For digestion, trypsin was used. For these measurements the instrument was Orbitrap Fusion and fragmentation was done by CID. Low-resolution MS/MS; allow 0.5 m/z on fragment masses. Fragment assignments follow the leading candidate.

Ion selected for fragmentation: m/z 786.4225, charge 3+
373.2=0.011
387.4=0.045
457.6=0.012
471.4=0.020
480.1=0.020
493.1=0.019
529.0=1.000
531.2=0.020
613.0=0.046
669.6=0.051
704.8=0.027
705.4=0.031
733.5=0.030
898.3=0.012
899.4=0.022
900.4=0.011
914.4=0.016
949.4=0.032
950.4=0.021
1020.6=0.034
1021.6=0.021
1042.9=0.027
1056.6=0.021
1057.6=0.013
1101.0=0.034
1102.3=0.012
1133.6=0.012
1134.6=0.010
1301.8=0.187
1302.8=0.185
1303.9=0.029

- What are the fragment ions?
  387.4,b3++
471.4,b5++
529.0,b6++
613.0,b8++
669.6,b9++
704.8,b10++
733.5,b11++
949.4,y8
950.4,y8 iso1
1020.6,y9
1021.6,y9 iso1
1042.9,b16++
1056.6,b6
1057.6,b6 iso1
1133.6,y10
1134.6,y10 iso1
1301.8,y12
1302.8,y12 iso1

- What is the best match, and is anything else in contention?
  - [TMT6plex]-GK[TMT6plex]EPADPALAGMTEQEVR - very high, 99%

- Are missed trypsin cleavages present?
  1 left uncut: after K2.

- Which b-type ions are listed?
  b3, b5, b6, b8, b9, b10, b11 and b16.

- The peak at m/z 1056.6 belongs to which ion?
  m/z 1056.6 is due to b6, that is, the first 6 residues (GKEPAD), charge 1+.